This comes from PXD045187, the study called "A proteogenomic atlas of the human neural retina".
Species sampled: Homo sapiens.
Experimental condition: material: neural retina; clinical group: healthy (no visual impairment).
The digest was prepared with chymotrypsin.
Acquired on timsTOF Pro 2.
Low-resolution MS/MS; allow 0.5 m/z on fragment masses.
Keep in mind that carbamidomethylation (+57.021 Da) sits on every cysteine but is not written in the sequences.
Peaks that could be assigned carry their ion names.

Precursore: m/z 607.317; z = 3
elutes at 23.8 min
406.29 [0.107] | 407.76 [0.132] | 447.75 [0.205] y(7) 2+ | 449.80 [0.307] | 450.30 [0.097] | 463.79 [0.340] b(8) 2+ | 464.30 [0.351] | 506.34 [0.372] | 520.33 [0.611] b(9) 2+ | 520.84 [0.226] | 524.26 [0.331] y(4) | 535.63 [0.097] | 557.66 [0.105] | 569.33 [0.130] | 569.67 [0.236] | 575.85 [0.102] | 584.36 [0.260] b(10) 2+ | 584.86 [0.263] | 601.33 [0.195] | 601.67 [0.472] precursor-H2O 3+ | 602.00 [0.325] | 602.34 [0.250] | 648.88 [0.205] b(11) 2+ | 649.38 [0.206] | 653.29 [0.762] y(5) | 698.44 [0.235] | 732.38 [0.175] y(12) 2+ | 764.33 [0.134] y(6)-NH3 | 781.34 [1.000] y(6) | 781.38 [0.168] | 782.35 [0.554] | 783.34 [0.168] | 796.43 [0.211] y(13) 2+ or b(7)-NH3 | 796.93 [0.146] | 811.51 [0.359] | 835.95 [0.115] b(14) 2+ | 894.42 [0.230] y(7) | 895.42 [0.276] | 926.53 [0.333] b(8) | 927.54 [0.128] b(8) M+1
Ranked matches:
- DIKKQAEILQESRMM, 99%
Protein: Tubulin-specific chaperone A (TBCA, O75347)
Cleavage: one end was not made by the enzyme
Order not shown by the fragments: D1-K3, K4-I8, S12-M14